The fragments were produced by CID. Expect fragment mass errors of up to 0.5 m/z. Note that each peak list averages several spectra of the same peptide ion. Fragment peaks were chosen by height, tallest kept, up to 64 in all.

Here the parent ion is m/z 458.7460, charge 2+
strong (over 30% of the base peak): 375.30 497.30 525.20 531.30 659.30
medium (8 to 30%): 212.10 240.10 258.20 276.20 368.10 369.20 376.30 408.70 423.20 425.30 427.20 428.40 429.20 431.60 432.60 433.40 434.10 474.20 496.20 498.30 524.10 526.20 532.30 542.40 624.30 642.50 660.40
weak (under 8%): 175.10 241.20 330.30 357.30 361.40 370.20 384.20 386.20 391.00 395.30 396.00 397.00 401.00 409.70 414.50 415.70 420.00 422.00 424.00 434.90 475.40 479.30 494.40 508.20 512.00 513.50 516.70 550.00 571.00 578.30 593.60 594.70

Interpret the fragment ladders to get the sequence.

The neutral mass of the precursor (m/z 458.7460, 2+) is 915.477 Da.

y ions, from the C-terminus, starting at water plus a proton (19.018):
y1 175.10: +156.08 = R
y2 276.20: +101.10 = T
y3 375.30: +99.10 = V
y4 474.20: +98.90 = V
y5 531.30: +57.10 = G
y6 659.30: +128.00 = K/Q
Remainder from the last y ion to MH+: 257.18 = maybe A + W, or E + K/Q, or R + T; order not shown

For the b series, read from the N-terminus and start from a proton (1.007):
b2 258.20: +257.19 = maybe A + W, or E + K/Q, or R + T; order not shown
b3 386.20: +128.00 = K/Q
b? 542.40: +156.20 = maybe R, or G + V; order not shown
The gap from the last b ion to the whole peptide (MH+, less water) is 356.07, which corresponds to an open gap

Sequence with mass gaps: [257.19](K/Q)GVVTR.

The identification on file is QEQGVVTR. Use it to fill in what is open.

QE weighs 257.101, for the gap of 257.19.
Its calculated mass is 915.477 Da, and the precursor gives 915.477.

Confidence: 99%
Fragment ions: y1 175.10; y2 276.20; y3 375.30; y4 474.20; y5 531.30; y6 659.30; b2 258.20; b3 386.20; b5 542.40; y3-H2O 357.30; b2-H2O 240.10; b3-H2O 368.10; b3-NH3 369.20; b4-H2O 425.30; b5-NH3 525.20; b6-NH3 624.30; b3-NH3 isotope 370.20; y3 isotope 376.30; b5-NH3 isotope 526.20; y5 isotope 532.30; y6 isotope 660.40